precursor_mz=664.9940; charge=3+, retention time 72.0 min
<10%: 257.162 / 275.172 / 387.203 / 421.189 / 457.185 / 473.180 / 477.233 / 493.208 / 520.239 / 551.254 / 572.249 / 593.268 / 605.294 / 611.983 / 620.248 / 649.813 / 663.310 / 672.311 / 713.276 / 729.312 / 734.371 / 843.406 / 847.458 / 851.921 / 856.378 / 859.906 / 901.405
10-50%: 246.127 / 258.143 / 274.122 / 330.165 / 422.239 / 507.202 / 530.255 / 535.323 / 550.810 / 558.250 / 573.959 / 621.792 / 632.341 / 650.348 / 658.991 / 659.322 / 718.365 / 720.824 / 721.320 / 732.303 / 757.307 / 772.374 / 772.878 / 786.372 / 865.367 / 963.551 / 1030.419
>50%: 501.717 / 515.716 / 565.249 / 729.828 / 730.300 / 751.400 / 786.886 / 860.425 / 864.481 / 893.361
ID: C[+57.0215]IFHGDYHVLTDIFQK [confident, 99%]
Modified residues: carbamidomethylation on C1; Calculated monoisotopic mass: 1991.9564 Da; Mass error: +1.9 ppm; Explained intensity: 81%
Ion assignments: 515.716 = b8++; 729.828 = b12++; 864.481 = y7+; 751.400 = y6+; 786.886 = y13++; 730.300 = b6+; 893.361 = b7+; 565.249 = b9++; 860.425 = y14++; 963.551 = y8+; 246.127 = a2+; 632.341 = y10++; 535.323 = y4+; 1030.419 = b8+; 422.239 = y3+; 786.372 = b13++; 659.322 = parent-NH3+++; 621.792 = b10++; 718.365 = y12++; 558.250 = b4+; 865.367 = a7+; 650.348 = y5+; 258.143 = y2-NH3+; 274.122 = b2+; 573.959 = y14+++; 550.810 = y9++; 530.255 = a4+; 330.165 = LTD internal; 720.824 = b12-H2O++; 658.991 = parent-H2O+++; 257.162 = y2-H2O+; 473.180 = HGDY internal; 457.185 = FHGD internal; 859.906 = b14++; 421.189 = b3+; 275.172 = y2+; 847.458 = y7-NH3+; 672.311 = b11++; 477.233 = TDIF internal; 663.310 = b11-H2O++; 734.371 = y6-NH3+; 851.921 = y14-NH3++

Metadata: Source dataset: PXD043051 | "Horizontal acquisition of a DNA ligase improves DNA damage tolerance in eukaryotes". organism=Adineta vaga. Recorded for this sample: material: whole animal soluble protein extract. The proteins had been digested by trypsin. Instrument for these spectra: timsTOF Pro.